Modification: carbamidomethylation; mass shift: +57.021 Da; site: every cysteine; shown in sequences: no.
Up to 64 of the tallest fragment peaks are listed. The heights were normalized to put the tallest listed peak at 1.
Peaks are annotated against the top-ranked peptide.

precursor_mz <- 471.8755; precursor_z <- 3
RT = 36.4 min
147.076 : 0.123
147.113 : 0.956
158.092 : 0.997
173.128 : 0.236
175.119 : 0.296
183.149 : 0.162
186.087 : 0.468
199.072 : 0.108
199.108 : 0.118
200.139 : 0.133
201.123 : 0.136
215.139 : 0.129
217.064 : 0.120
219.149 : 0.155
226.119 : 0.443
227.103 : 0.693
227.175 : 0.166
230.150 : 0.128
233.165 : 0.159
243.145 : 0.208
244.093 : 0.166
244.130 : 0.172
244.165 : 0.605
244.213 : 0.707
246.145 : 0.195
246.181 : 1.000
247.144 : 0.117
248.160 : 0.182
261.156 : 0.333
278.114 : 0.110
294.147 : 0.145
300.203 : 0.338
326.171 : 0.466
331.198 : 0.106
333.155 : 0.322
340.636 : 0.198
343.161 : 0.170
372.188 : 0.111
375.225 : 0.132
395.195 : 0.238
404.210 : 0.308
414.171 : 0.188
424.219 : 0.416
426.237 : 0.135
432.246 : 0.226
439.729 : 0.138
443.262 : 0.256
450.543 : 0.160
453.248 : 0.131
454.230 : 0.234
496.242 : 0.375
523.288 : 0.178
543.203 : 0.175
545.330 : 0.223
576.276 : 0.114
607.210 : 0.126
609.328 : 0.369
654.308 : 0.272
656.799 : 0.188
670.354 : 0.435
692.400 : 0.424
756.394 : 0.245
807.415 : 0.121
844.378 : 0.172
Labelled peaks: y1 147.11, y2 261.16, y3 424.22, y4 523.29, y5 670.35, y6 807.42, y6++ 404.21, y7++ 439.73, y10++ 576.28, y2-H2O 243.15, y2-NH3 244.13, b2-CH4SO 199.07, b6-CH4SO 543.20, prec-CH4SO+++ 450.54
Top hit: M[+15.9949]DGDTAHFVYNK (confident)
Chemical formula: C61H88N16O21S
Calculated monoisotopic mass: 1412.6031 Da
Precursor error: +1.1 ppm
Cleavages seen: 8 of 11
Protein match: Rho guanine nucleotide exchange factor, putative (EHI_005910, C4M2M6)
Location: 373-384
Taxon: Entamoeba histolytica
Order not shown by the fragments: M1-D2, G3-T5

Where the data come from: Organism of origin: Entamoeba histolytica HM-1:IMSS. Recorded for this sample: strain: HM-1:IMSS; material: trophozoites; genotype: HA-EhRacM overexpression; treatment: DSP crosslinking; medium: BIS medium; extract: anti-HA co-immunoprecipitation eluate. Proteins were cut into peptides with trypsin. The instrument used was Orbitrap Fusion Lumos.